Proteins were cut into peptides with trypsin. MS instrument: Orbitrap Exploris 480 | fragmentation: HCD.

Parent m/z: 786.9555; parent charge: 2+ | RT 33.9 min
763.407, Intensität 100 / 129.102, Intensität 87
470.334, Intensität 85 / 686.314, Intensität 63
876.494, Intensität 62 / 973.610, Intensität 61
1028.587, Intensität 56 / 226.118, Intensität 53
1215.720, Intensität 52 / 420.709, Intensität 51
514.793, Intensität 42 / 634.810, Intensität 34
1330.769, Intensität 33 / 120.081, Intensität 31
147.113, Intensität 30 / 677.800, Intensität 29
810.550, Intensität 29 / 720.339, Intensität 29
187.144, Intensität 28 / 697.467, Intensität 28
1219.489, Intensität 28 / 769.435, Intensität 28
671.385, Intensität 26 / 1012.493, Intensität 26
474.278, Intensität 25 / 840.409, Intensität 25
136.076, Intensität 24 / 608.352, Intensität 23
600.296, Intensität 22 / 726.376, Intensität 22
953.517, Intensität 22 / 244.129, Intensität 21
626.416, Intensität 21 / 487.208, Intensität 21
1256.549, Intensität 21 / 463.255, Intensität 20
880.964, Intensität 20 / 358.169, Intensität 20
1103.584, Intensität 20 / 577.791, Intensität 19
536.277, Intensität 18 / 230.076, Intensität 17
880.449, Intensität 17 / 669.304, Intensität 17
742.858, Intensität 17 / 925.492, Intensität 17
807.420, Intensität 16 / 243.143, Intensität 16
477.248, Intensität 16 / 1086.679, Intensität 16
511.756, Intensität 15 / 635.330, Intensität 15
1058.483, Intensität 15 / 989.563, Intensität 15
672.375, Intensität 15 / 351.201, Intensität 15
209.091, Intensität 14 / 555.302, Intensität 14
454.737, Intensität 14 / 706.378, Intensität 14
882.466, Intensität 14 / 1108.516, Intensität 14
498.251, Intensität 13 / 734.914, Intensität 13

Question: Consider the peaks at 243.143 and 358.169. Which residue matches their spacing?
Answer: Subtraction gives 115.026, which matches the residue mass of aspartate (D) (115.027).

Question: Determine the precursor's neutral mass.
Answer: A neutral mass of 1571.896 Da follows from (m/z − 1.00728) × 2.

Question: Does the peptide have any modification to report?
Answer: No, nothing to report.

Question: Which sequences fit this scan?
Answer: NKDEIYLAGVPLIK (prob. 99%)

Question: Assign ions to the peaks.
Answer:
y1-H2O+: 129.102
imm. Y: 136.076
y1+: 147.113
b2-NH3+: 226.118
b2+: 243.143
b3+: 358.169
y4+: 470.334
b4+: 487.208
b5+: 600.296
y6+: 626.416
y7+: 697.467
y8+: 810.550
y9+: 973.610
y10+: 1086.679
b10+: 1103.584
y11+: 1215.720
y12+: 1330.769

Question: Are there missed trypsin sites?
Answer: 1 altogether: after K2.

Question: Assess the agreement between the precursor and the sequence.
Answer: Error in ppm: +2.6 (calculated m/z 786.9534).